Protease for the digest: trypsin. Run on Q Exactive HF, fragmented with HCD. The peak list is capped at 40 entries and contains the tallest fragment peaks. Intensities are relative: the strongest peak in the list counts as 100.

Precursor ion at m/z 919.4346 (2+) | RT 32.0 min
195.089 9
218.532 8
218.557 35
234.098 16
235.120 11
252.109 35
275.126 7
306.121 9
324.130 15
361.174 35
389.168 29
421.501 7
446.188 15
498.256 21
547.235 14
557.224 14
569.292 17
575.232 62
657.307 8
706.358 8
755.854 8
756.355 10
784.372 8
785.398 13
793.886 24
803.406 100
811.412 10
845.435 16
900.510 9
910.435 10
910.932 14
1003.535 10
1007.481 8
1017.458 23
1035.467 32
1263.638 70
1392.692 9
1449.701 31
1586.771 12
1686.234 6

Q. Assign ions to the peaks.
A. 498.256 y4, 569.292 y5 +A, 706.358 y6 +H, 803.406 y7 +P, 1263.638 y11, 1392.692 y12 +E, 1449.701 y13 +G, 1586.771 y14 +H, 793.886 y14 2+, 252.109 b3 +GGH, 389.168 b4 +H, 446.188 b5 +G, 575.232 b6 +E, 1035.467 b10, 785.398 y7-H2O, 234.098 b3-H2O, 557.224 b6-H2O, 1017.458 b10-H2O, 361.174 a4, 547.235 a6, 910.435 precursor-H2O 2+, 195.089 int(GH), 235.120 int(PH), 275.126 int(HH), 306.121 int(HGE-H2O), 324.130 int(HGE), 910.932 precursor-H2O 2+ iso1

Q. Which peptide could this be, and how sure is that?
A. GGHHGEPYTVPHASTYK [99%]

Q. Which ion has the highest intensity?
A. At m/z 803.406: y7, corresponding to the last 7 residues (PHASTYK), charge 1+.

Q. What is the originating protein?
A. NADH dehydrogenase [ubiquinone] 1 beta subcomplex subunit 3 (ND-B12, Q9W2E8), residues 2 to 18.